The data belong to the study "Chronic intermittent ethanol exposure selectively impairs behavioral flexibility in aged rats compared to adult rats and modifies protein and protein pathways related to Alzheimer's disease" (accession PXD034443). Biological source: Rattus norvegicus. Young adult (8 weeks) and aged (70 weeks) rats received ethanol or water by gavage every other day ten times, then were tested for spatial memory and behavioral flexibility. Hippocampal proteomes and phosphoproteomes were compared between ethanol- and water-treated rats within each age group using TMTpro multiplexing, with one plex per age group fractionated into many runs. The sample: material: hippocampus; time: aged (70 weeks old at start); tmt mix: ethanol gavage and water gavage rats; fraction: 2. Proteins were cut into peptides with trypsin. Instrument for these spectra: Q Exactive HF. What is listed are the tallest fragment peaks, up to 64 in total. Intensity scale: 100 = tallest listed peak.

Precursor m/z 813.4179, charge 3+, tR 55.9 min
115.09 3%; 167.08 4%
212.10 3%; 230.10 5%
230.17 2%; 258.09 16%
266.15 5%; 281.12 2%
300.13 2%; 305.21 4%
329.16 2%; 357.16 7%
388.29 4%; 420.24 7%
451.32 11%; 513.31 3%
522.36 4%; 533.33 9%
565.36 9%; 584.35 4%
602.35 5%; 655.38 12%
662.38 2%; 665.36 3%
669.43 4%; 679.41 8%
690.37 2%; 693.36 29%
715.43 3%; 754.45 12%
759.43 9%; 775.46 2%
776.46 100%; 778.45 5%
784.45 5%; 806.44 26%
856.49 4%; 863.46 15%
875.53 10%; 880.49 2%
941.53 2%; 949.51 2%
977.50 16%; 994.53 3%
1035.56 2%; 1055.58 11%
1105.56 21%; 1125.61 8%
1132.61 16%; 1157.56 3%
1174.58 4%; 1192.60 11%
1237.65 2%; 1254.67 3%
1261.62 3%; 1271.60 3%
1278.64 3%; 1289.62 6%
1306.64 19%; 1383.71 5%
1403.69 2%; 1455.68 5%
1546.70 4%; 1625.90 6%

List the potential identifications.
* [TMTpro]-DIC[Carbamidomethyl]IGNQSNPC[Carbamidomethyl]VPNNK[TMTpro] (high, 99%)

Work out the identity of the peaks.
- y1 +K[TMTpro], 451.32
- y2 +N, 565.36
- y3 +N, 679.41
- y4 +P, 776.46
- y5 +V, 875.53
- y6 +C[Carbamidomethyl], 1035.56
- y7 +P, 1132.61
- b1 +[TMTpro]-D, 420.24
- b2 +I, 533.33
- b3 +C[Carbamidomethyl], 693.36
- b4 +I, 806.44
- b5 +G, 863.46
- b6 +N, 977.50
- b7 +Q, 1105.56
- b8 +S, 1192.60
- b9 +N, 1306.64
- b10 +P, 1403.69
- y3-NH3, 662.38
- y4-NH3, 759.43
- b8-H2O, 1174.58
- b9-NH3, 1289.62
- b11-NH3, 1546.70
- a3, 665.36
- a4, 778.45
- a6, 949.51
- a9, 1278.64
- int NP, 212.10
- int PC[Carbamidomethyl]-CO, 230.10
- int PC[Carbamidomethyl], 258.09
- int GNQ, 300.13
- int PC[Carbamidomethyl]V, 357.16
- cleaved tag, 305.21
Likely also present: [TMTpro]-AHAAVWNAQEAQADFAK[TMTpro], charge 3, m/z 812.77; its peaks: b2 513.31, y2 522.36, b3 584.35, b4 655.38, y3 669.43, b5 754.45, y4 784.45, b8 1125.61